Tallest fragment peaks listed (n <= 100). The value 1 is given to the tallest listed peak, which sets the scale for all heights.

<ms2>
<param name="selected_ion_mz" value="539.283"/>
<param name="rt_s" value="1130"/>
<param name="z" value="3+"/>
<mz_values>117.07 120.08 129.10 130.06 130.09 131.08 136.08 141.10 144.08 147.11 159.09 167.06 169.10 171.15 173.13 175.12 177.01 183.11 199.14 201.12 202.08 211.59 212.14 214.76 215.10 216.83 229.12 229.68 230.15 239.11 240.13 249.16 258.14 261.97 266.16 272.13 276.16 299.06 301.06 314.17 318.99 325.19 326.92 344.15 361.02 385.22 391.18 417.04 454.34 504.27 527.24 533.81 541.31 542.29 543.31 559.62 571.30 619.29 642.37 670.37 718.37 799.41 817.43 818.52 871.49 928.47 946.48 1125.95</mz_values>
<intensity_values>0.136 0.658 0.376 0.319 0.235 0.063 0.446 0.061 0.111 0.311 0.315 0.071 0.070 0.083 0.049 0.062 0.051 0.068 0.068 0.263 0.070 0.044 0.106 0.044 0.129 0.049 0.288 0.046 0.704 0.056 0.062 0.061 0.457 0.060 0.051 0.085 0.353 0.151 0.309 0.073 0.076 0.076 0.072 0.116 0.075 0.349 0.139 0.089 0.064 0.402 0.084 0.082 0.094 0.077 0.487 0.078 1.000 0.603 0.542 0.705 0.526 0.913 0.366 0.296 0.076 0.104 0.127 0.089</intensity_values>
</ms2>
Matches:
1. RDIWVEVVDLDEK - 0.99
Modifications: none
Molecular formula: C72H114N18O24
Intensity explained: 64%
Cleavages seen: 11 of 12
Neutral mass: 1614.827 Da
Peak assignments:
129.10 y1-18
130.09 y1-17
147.11 y1
159.09 immonium W
171.15 internal-VV-28
199.14 internal-VV
201.12 internal-DI-28
215.10 internal-VD
229.12 internal-DI
258.14 y2-18
272.13 b2
276.16 y2
314.17 internal-VVD
344.15 internal-DLD
385.22 b3
391.18 y3
504.27 y4
543.31 a4
571.30 b4
619.29 y5
642.37 a5
670.37 b5
718.37 y6
799.41 b6
817.43 y7
928.47 y8-18
946.48 y8

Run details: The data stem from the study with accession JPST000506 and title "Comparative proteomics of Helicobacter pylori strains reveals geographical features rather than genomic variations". Recorded for this sample: organism: Helicobacter pylori. Proteins were cut into peptides with trypsin.